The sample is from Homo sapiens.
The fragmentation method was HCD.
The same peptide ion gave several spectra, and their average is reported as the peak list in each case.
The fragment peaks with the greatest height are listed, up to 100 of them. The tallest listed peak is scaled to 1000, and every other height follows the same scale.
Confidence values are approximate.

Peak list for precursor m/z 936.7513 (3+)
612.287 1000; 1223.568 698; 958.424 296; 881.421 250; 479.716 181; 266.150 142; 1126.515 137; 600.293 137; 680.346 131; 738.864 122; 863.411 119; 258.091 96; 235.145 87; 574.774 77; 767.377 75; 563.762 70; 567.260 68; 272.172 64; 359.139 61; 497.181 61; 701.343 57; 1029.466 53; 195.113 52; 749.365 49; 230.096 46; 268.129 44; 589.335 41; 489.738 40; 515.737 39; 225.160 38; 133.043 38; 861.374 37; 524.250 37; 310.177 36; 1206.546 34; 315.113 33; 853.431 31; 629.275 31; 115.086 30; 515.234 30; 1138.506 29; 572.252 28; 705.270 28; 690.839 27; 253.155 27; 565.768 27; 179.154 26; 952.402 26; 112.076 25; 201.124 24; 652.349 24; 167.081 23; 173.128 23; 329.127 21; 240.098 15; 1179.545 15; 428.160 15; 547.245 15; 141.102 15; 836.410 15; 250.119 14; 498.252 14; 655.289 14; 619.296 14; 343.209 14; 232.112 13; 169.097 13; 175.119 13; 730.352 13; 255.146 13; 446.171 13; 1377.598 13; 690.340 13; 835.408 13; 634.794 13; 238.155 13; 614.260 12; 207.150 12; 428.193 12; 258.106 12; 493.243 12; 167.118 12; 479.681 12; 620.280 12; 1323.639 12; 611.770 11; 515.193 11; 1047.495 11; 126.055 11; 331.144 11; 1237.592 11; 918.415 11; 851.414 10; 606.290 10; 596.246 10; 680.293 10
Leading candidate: [Acetyl]-PIGPC[Carbamidomethyl]LSNPC[Carbamidomethyl]TSC[Carbamidomethyl]VPPAPC[Carbamidomethyl]TPC[Carbamidomethyl]APR, confident
Molecular formula: C116H186N34O37S5 | Theoretical neutral mass: 2807.2322 Da | Share of listed intensity explained: 81% | Backbone bonds with an ion: 17 of 24 | Protein: Keratin, type I cuticular Ha1 (KRT31, Q15323) | Protein positions: 381-405 | Taxon: Homo sapiens | Order not shown by the fragments: P1-I2, P4-C5, P9-C10, T11-V14, P21-C22
Identified fragments: 612.287 is y11(2+); 1223.568 is y11; 958.424 is y8; 881.421 is b8; 479.716 is y8(2+); 266.150 is int PPA; 1126.515 is y10; 600.293 is y5; 680.346 is b6; 863.411 is b8-18; 258.091 is int PC[Carbamidomethyl]; 235.145 is b2-18; 767.377 is b7; 563.762 is y10(2+); 567.260 is b5; 272.172 is y2; 359.139 is int PC[Carbamidomethyl]T; 701.343 is y6; 1029.466 is y9; 195.113 is int PP; 749.365 is b7-18; 230.096 is int PC[Carbamidomethyl]-28; 225.160 is a2; 133.043 is imm C(cam); 861.374 is y7; 310.177 is b3; 1206.546 is y11-17; 315.113 is int GPC[Carbamidomethyl]; 853.431 is a8; 515.234 is y9(2+); 1138.506 is b10; 572.252 is int PC[Carbamidomethyl]LSN; 705.270 is int PC[Carbamidomethyl]TSC[Carbamidomethyl]V; 253.155 is b2; 112.076 is a1; 201.124 is int LS; 652.349 is a6; 173.128 is int LS-28; 329.127 is int APC[Carbamidomethyl]; 141.102 is int PA-28; 343.209 is y3; 169.097 is int PA; 175.119 is y1; 255.146 is y2-17; 446.171 is int PC[Carbamidomethyl]TS; 428.193 is int IGPC[Carbamidomethyl]; 167.118 is int PP-28